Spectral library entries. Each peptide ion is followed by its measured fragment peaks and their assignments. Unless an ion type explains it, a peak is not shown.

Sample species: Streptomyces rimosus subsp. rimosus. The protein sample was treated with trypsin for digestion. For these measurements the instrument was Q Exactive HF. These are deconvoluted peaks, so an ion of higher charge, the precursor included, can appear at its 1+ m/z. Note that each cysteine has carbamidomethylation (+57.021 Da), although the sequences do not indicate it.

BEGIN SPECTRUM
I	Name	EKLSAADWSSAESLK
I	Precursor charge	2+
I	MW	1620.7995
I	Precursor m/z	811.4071
| m/z | RA | label |
| --- | --- | --- |
| 115.087 | 12 | AA-CO internal |
| 129.103 | 98 | y(1)-H2O |
| 130.087 | 10 | y(1)-NH3 |
| 143.082 | 12 | AA internal |
| 147.113 | 23 | y(1) |
| 159.076 | 7 | SA internal |
| 173.092 | 6 | AE-CO internal |
| 201.087 | 12 | AE internal |
| 201.123 | 6 | LS internal |
| 240.135 | 89 | b(2)-H2O |
| 258.145 | 30 | b(2) |
| 260.196 | 7 | y(2) |
| 270.107 | 6 | SAE-H2O internal |
| 288.119 | 6 | SAE internal |
| 345.141 | 7 | SAAD internal |
| 347.228 | 13 | y(3) |
| 353.218 | 22 | b(3)-H2O |
| 371.230 | 48 | b(3) |
| 476.272 | 10 | y(4) |
| 511.290 | 9 | b(5)-H2O |
| 547.309 | 7 | y(5) |
| 634.339 | 15 | y(6) |
| 721.367 | 29 | y(7) |
| 907.454 | 41 | y(8) |
| 1022.482 | 39 | y(9) |
| 1093.519 | 59 | y(10) |
| 1164.553 | 30 | y(11) |
| 1233.570 | 5 | y(12)-H2O |
| 1251.586 | 100 | y(12) |
| 1364.669 | 60 | y(13) |
| 1492.766 | 11 | y(14) |
END SPECTRUM
ID confidence: high

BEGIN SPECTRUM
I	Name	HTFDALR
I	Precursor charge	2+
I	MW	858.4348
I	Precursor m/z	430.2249
| m/z | RA | label |
| --- | --- | --- |
| 74.061 | 3 | T immonium |
| 86.097 | 33 | L/I immonium |
| 110.072 | 100 | H immonium |
| 112.088 | 2 | R-NH3 immonium |
| 120.081 | 2 | F immonium |
| 157.109 | 2 | y(1)-H2O |
| 158.093 | 4 | y(1)-NH3 |
| 175.120 | 22 | y(1) |
| 211.120 | 2 | a(2) |
| 239.115 | 9 | b(2) |
| 271.177 | 2 | y(2)-NH3 |
| 342.217 | 2 | y(3)-NH3 |
| 359.242 | 13 | y(3) |
| 364.151 | 2 | TFD internal |
| 474.269 | 3 | y(4) |
| 621.338 | 12 | y(5) |
| 722.386 | 18 | y(6) |
END SPECTRUM
ID confidence: high

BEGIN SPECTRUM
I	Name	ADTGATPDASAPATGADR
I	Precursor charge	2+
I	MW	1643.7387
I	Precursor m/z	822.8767
| m/z | RA | label |
| --- | --- | --- |
| 141.102 | 2 | AP-CO internal |
| 159.076 | 3 | a(2) |
| 169.097 | 5 | AP internal |
| 173.092 | 2 | AT internal |
| 175.120 | 9 | y(1) |
| 185.092 | 2 | PD-CO internal |
| 213.088 | 1 | PD internal |
| 217.082 | 2 | DT internal |
| 230.113 | 6 | TGA internal |
| 240.134 | 5 | APA internal |
| 284.125 | 3 | PDA internal |
| 288.121 | 4 | b(3) |
| 327.129 | 3 | b(4)-H2O |
| 331.161 | 2 | TGAT internal |
| 345.141 | 4 | b(4) |
| 371.157 | 3 | PDAS internal |
| 416.178 | 5 | b(5) |
| 442.195 | 1 | PDASA internal |
| 499.216 | 9 | b(6)-H2O |
| 517.226 | 5 | b(6) |
| 615.290 | 2 | y(13)++ |
| 670.320 | 3 | y(7)-NH3 |
| 687.343 | 24 | y(7) |
| 758.377 | 8 | y(8) |
| 813.878 | 1 | prec-H2O++ |
| 845.415 | 9 | y(9) |
| 916.450 | 19 | y(10) |
| 1031.486 | 6 | y(11) |
| 1110.521 | 1 | y(12)-H2O |
| 1128.531 | 100 | y(12) |
END SPECTRUM
ID confidence: high

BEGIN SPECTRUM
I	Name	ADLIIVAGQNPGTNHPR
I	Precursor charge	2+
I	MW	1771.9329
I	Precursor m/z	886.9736
| m/z | RA | label |
| --- | --- | --- |
| 171.113 | 3 | VA internal |
| 175.120 | 12 | y(1) |
| 199.181 | 7 | LI-CO internal |
| 213.162 | 3 | IV internal |
| 227.177 | 12 | LI internal |
| 229.120 | 4 | DL internal |
| 272.174 | 22 | y(2) |
| 300.157 | 81 | b(3) |
| 342.205 | 5 | DLI internal |
| 385.246 | 19 | a(4) |
| 395.233 | 2 | b(4)-H2O |
| 409.234 | 5 | y(3) |
| 413.242 | 66 | b(4) |
| 455.290 | 2 | DLII internal |
| 523.278 | 3 | y(4) |
| 526.326 | 21 | b(5) |
| 574.788 | 4 | y(11)++ |
| 597.401 | 2 | a(6) |
| 625.400 | 6 | b(6) |
| 778.397 | 53 | y(7) |
| 892.444 | 23 | y(8) |
| 1020.496 | 10 | y(9) |
| 1060.509 | 6 | y(10)-NH3 |
| 1077.524 | 89 | y(10) |
| 1131.548 | 5 | y(11)-NH3 |
| 1148.560 | 100 | y(11) |
| 1247.628 | 82 | y(12) |
| 1360.714 | 52 | y(13) |
END SPECTRUM
ID confidence: high

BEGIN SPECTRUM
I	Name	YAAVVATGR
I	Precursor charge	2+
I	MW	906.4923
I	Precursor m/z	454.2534
| m/z | RA | label |
| --- | --- | --- |
| 72.082 | 89 | V immonium |
| 112.087 | 6 | R-NH3 immonium |
| 136.076 | 100 | Y immonium |
| 143.118 | 18 | AV-CO internal |
| 155.082 | 5 | AT-H2O internal |
| 158.093 | 16 | y(1)-NH3 |
| 171.113 | 10 | AV internal |
| 173.093 | 9 | AT internal |
| 175.119 | 39 | y(1) |
| 207.113 | 59 | a(2) |
| 215.114 | 11 | y(2)-NH3 |
| 235.108 | 68 | b(2) |
| 306.146 | 32 | b(3) |
| 341.219 | 6 | AAVV internal |
| 404.226 | 30 | y(4) |
| 503.295 | 68 | y(5) |
| 602.364 | 30 | y(6) |
| 673.402 | 70 | y(7) |
| 744.440 | 17 | y(8) |
END SPECTRUM
ID confidence: high

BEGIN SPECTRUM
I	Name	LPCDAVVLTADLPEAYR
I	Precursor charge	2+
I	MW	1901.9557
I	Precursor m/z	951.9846
| m/z | RA | label |
| --- | --- | --- |
| 133.042 | 6 | C(cam) immonium |
| 136.074 | 19 | Y immonium |
| 175.120 | 22 | y(1) |
| 183.150 | 20 | a(2) |
| 211.145 | 13 | b(2) |
| 258.091 | 13 | PC internal |
| 347.103 | 11 | CDA internal |
| 371.175 | 9 | b(3) |
| 373.119 | 34 | PCD internal |
| 409.222 | 10 | y(3) |
| 444.156 | 40 | PCDA internal |
| 486.202 | 11 | b(4) |
| 529.243 | 14 | a(5) |
| 543.225 | 37 | PCDAV internal |
| 557.240 | 19 | b(5) |
| 618.289 | 5 | y(5)-NH3 |
| 628.315 | 25 | a(6) |
| 635.316 | 26 | y(5) |
| 642.292 | 21 | PCDAVV internal |
| 656.308 | 25 | b(6) |
| 727.382 | 8 | a(7) |
| 748.402 | 64 | y(6) |
| 755.379 | 12 | b(7) |
| 863.426 | 13 | y(7) |
| 934.466 | 32 | y(8) |
| 1035.514 | 68 | y(9) |
| 1148.599 | 87 | y(10) |
| 1247.666 | 100 | y(11) |
| 1346.733 | 43 | y(12) |
| 1417.774 | 12 | y(13) |
| 1532.802 | 20 | y(14) |
| 1692.831 | 25 | y(15) |
| 1789.878 | 6 | y(16) |
END SPECTRUM
ID confidence: high